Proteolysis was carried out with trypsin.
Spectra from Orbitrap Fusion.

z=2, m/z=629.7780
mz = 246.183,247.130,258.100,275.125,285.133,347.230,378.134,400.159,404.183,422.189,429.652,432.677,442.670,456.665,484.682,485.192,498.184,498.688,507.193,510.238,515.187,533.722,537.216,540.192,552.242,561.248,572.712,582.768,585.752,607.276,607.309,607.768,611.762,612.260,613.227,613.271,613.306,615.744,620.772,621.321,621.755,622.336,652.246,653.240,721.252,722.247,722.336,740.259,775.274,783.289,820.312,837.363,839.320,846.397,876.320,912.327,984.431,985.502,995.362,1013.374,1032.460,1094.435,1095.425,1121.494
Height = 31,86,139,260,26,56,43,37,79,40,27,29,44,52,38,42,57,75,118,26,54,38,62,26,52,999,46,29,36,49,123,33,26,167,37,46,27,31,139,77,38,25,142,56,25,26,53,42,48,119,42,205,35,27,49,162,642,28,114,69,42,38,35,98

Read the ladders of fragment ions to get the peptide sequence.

The precursor ion (m/z 629.7780, charge 2+) has a neutral mass of 1257.541 Da.

y ladder from the C-terminus, baseline water + proton = 19.018:
y2 246.183: +227.165 = tentatively K + V, order unknown
y3 347.230: +101.047 = T
y5 607.309: +260.079 = tentatively E + M, order unknown
y6 722.336: +115.027 = D
y7 837.363: +115.027 = D
y8 984.431: +147.068 = F
y9 1121.494: +137.063 = H
Subtracting the last y ion from MH+: 137.05 = H

b ladder as read from the N-terminus, with a proton (1.007) as the base:
b2 275.125: +274.118 = possibly H + H
b3 422.189: +147.064 = F
b4 537.216: +115.027 = D
b5 652.246: +115.030 = D
b6 783.289: +131.043 = M
b7 912.327: +129.038 = E
b8 1013.374: +101.047 = T
Difference between MH+ less water and the last b ion: 227.16 = tentatively K + V, order unknown

Reading, N- to C-terminus: HHFDDMET[gap 227.165] (unresolved stretches are given as masses).

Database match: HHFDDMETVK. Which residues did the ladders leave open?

227.165 Da is VK, whose residues add up to 227.163.
Whole peptide: calculated 1257.545 Da, measured 1257.541.

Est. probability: 0.99
Peak assignments:
  246.183 y2
  247.130 a2
  275.125 b2
  285.133 internal HF
  347.230 y3
  400.159 internal HFD
  404.183 b3-H2O
  422.189 b3
  456.665 b7++
  498.184 b8-H2O++
  507.193 b8++
  515.187 internal HFDD
  537.216 b4
  552.242 y9-H2O++
  561.248 y9++
  607.309 y5
  620.772 parent-H2O++
  652.246 b5
  722.336 y6
  783.289 b6
  837.363 y7
  912.327 b7
  984.431 y8
  995.362 b8-H2O
  1013.374 b8
  1094.435 b9-H2O
  1121.494 y9